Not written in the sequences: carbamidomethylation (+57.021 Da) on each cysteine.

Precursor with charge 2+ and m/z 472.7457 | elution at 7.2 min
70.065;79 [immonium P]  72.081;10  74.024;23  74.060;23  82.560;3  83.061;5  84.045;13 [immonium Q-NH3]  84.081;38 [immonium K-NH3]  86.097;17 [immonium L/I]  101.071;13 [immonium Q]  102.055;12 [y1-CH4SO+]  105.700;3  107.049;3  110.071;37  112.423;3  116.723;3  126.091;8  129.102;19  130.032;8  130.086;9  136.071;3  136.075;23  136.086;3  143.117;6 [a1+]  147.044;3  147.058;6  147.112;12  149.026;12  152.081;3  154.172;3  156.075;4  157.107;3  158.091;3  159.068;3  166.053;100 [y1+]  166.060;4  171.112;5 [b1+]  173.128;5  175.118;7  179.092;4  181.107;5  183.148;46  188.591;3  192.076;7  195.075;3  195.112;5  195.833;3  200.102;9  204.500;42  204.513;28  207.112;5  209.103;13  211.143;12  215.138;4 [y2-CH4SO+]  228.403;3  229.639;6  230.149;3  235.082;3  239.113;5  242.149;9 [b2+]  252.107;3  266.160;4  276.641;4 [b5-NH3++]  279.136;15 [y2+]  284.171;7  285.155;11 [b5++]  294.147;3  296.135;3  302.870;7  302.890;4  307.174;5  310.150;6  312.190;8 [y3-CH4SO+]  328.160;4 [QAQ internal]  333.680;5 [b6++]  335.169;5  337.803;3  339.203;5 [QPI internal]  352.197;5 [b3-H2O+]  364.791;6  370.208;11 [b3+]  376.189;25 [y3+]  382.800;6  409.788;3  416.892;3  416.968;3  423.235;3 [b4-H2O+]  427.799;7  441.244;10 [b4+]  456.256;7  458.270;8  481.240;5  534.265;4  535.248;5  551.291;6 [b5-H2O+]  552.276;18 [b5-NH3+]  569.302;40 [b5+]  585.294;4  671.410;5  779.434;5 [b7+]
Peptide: [+42.0106]-KAQAQPIM[+15.9949] 70% or none of these 30%
Precursor neutral mass: 943.477 Da

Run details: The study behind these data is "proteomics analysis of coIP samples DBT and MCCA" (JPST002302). Sample from Mus musculus. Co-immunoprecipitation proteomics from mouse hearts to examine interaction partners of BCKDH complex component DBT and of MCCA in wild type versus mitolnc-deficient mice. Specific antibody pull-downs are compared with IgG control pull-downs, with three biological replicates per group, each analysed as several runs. The sample: genotype: wild type; treatment: anti-MCCA antibody pull-down. The protease used was trypsin. How were the spectra acquired? On Q Exactive, using HCD.